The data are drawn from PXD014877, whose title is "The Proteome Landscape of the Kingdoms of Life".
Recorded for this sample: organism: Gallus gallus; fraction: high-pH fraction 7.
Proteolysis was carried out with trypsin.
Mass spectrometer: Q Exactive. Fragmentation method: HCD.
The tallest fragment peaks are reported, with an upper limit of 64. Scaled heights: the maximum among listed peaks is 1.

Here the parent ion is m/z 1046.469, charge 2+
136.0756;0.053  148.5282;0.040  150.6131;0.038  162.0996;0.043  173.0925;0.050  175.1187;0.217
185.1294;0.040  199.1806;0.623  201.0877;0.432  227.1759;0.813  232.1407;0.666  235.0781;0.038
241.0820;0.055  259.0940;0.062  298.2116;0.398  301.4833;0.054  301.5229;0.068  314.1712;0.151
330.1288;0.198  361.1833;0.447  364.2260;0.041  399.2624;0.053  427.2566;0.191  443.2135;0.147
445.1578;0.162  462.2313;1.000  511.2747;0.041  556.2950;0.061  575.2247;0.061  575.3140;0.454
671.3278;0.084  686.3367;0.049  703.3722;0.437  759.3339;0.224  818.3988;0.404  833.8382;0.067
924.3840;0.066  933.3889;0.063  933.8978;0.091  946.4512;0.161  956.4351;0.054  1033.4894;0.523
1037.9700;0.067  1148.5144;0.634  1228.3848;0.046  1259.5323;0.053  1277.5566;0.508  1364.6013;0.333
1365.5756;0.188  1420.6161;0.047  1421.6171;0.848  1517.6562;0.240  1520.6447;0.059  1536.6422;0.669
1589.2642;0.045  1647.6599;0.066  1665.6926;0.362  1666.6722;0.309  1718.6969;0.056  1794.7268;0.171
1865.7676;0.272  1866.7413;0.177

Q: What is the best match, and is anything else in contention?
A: LLAEEN(+0.98)GSEDSQDQLTEGR - firm

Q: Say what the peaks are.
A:
y(1)	175.1187
y(2)	232.1407
y(3)	361.1833
y(4)	462.2313
y(5)	575.3140
y(6)	703.3722
y(7)	818.3988
y(8)	946.4512
y(9)	1033.4894
y(10)	1148.5144
y(11)	1277.5566
y(12)	1364.6013
y(13)	1421.6171
y(14)	1536.6422
y(15)	1665.6926
y(16)	1794.7268
y(17)	1865.7676
y(17)++	933.3889
b(2)	227.1759
b(3)	298.2116
b(4)	427.2566
b(5)	556.2950
b(6)	671.3278
y(6)-NH3	686.3367
y(11)-H2O	1259.5323
y(15)-H2O	1647.6599
y(17)-H2O++	924.3840
a(2)	199.1806
a(4)	399.2624
prec-NH3++	1037.9700
internal AE-CO	173.0925
internal LA	185.1294
internal AE	201.0877
internal EE-H2O	241.0820
internal EE	259.0940
internal LAE	314.1712
internal AEE	330.1288
internal LAEE	443.2135
internal AEEN(+0.98)	445.1578
y(17)++ 13C	933.8978

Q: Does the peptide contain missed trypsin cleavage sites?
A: Zero missed sites.

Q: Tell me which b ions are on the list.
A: b2, b3, b4, b5 and b6.

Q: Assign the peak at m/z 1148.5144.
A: The signal at m/z 1148.5144 is annotated y(10): the last 10 residues (DSQDQLTEGR), charge 1+.